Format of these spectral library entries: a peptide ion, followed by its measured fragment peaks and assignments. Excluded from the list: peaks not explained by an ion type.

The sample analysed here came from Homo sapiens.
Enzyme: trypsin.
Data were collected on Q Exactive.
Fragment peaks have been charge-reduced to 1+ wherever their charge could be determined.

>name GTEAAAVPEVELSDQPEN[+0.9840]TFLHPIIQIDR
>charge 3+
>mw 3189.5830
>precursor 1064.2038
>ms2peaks
227.102   24 internal PE, 229.118   4 internal EV,
245.077   8 internal EN[+0.9840], 270.108   16 b3-H2O,
284.124   10 internal TEA-H2O, 288.119   9 b3,
290.145   9 y2, 302.135   10 internal TEA,
313.184   7 internal AAAV, 326.169   19 internal VPE,
341.144   14 b4-H2O, 342.200   5 internal VEL,
343.161   11 internal EAAA, 359.156   14 b4,
402.195   4 a5, 403.230   4 y3,
412.180   23 b5-H2O, 430.192   18 b5,
455.212   33 internal PEVE, 473.233   4 a6,
483.218   49 b6-H2O, 501.227   41 b6,
531.289   17 y4, 568.299   11 internal PEVEL,
582.285   44 b7-H2O, 600.299   23 b7,
644.365   15 y5, 757.461   4 y6,
854.507   100 y7, 902.955   18 y15-NH3++,
991.565   31 y8, 1104.651   5 y9,
1251.733   5 y10, 1287.152   16 y22-H2O++,
1296.162   89 y22++, 1345.683   10 y23++,
1352.765   56 y11, 1381.195   5 y24++,
1467.795   19 y12, 1693.897   57 y14,
2024.006   18 y17, 2137.088   13 y18
Assignment confidence: near certain